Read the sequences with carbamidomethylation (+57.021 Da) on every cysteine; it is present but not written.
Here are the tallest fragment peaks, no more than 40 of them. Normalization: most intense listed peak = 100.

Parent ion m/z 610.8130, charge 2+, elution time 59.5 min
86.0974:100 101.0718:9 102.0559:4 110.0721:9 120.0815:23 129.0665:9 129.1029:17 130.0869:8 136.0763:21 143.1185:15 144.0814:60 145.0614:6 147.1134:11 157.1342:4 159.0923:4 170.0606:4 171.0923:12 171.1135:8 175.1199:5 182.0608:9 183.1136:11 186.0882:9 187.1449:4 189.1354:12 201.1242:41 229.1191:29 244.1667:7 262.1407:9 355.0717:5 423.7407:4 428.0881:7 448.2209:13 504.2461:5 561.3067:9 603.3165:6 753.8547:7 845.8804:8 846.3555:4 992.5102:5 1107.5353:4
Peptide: IDSSGSILWDK (99%)
Modifications: none; Chemical formula: C54H85N13O19; Bonds covered: 6 of 10; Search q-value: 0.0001; Source protein: Exported protein (KsCSTR_01660, Q1PUX8); Taxon: Kuenenia stuttgartiensis; Measured neutral mass: 1219.611 Da; Residues the ladder does not order: S3-I7
Explained peaks:
86.0974 100 Imm-L/I
101.0718 9 unknown
102.0559 4 unknown
110.0721 9 unknown
120.0815 23 unknown
129.0665 9 unknown
129.1029 17 y1-18
130.0869 8 y1-17
136.0763 21 unknown
143.1185 15 unknown
144.0814 60 unknown
145.0614 6 internal SG
147.1134 11 y1
157.1342 4 unknown
159.0923 4 Imm-W
170.0606 4 unknown
171.0923 12 unknown
171.1135 8 unknown
175.1199 5 unknown
182.0608 9 unknown
183.1136 11 unknown
186.0882 9 unknown
187.1449 4 unknown
189.1354 12 unknown
201.1242 41 a2
229.1191 29 b2
244.1667 7 unknown
262.1407 9 y2
355.0717 5 unknown
423.7407 4 unknown
428.0881 7 unknown
448.2209 13 y3
504.2461 5 unknown
561.3067 9 y4
603.3165 6 unknown
753.8547 7 unknown
845.8804 8 unknown
846.3555 4 unknown
992.5102 5 y9
1107.5353 4 y10

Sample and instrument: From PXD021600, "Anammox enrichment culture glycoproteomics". Species in the dataset: Candidatus Kuenenia stuttgartensis and Candidatus Brocadia sapporoensis. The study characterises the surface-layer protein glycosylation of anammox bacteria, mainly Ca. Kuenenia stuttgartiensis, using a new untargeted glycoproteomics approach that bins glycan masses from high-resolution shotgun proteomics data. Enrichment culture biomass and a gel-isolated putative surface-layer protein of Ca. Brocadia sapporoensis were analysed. Recorded for this sample: material: enrichment culture biomass. Digestion: trypsin. Precursors were fragmented using HCD; instrument: Q Exactive.